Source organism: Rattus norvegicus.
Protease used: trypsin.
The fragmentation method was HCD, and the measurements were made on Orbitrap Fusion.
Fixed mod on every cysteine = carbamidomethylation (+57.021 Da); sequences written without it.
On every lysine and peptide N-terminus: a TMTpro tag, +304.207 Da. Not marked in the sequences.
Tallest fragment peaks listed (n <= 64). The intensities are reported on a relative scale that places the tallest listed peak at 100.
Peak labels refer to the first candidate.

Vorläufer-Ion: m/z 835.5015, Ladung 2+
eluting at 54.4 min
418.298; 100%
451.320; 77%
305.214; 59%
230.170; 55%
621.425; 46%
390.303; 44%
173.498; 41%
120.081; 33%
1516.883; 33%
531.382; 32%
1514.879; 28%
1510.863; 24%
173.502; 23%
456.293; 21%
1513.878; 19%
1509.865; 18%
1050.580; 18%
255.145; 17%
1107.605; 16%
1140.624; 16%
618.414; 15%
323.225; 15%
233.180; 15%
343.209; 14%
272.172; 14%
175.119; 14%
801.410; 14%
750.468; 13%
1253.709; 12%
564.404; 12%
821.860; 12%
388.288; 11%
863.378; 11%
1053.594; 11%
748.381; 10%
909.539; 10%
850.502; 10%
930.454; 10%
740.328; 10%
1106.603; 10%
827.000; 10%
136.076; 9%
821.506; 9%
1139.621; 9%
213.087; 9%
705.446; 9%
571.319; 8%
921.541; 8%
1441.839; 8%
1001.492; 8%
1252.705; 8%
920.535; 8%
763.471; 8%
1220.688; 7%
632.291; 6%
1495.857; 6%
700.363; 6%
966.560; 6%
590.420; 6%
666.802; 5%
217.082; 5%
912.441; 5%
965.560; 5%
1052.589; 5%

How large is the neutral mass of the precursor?
Neutral mass: 1668.988 Da; formula: (m/z − 1.00728) × 2.

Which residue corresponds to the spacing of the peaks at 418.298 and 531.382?
It works out to 113.084, which fits leucine or isoleucine (L/I) (residue mass 113.084).

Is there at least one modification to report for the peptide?
None.

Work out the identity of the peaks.
b1: 418.30
y1: 451.32
cleaved tag: 305.21
y3: 621.43
a1: 390.30
b2: 531.38
b3: 618.41
y4: 750.47
y2: 564.40
b9: 1106.60
y5: 821.51
y9: 1139.62
b4: 705.45
b7+i: 921.54
y10: 1252.71
b7: 920.54
y7+i: 966.56
a3: 590.42
y7: 965.56
y8: 1052.59

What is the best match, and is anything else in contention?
{"LLSSGSAEGLK": "99%"}

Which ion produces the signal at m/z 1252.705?
The m/z 1252.705 peak is y10, meaning the last 10 residues (LSSGSAEGLK), charge 1+.

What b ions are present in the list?
b1, b2, b3, b4, b7 and b9.

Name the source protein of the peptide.
IgLON family member 5 (Iglon5, A0ABK0LA63), residues 256 to 266; it is shared, with other genes numbering 1.

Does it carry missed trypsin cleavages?
It has none.